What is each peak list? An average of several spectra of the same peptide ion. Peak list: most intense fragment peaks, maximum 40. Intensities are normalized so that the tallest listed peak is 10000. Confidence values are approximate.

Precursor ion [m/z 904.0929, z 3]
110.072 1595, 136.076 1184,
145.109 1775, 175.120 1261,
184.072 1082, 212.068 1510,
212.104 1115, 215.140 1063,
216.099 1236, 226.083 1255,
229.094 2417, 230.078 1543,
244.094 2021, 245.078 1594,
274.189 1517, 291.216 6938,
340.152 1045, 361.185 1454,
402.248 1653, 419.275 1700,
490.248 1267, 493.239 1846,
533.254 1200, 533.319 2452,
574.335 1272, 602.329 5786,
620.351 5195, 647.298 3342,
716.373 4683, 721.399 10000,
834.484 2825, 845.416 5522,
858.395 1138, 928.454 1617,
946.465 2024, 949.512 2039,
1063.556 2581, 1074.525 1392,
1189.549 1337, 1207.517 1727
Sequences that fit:
- (itraq4)-SEQLNETQDTNNENDITSNQK(itraq4) (confidence 99%)
Modified residues: an iTRAQ 4-plex tag on the N-terminus and an iTRAQ 4-plex tag on K21
Chemical formula: C102[13C]6H176N32[15N]2O47
Monoisotopic mass: 2709.2569 Da
Fragment matches: 145.109 whole tag | 215.140 int(IT) | 216.099 int(TN) | 226.083 int(NE-H2O) | 229.094 int(NN) | 230.078 int(ND) | 244.094 int(NE) | 274.189 y1-NH3 | 291.216 y1 | 361.185 b2 | 402.248 y2-NH3 | 419.275 y2 | 533.319 y3 | 574.335 a4 | 602.329 b4 | 620.351 y4 | 716.373 b5 | 721.399 y5 | 834.484 y6 | 845.416 b6 | 928.454 b7-H2O | 946.465 b7 | 949.512 y7 | 1063.556 y8 | 1074.525 b8 | 1189.549 b9

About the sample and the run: Species: Plasmodium falciparum. Ion dissociation was performed by HCD.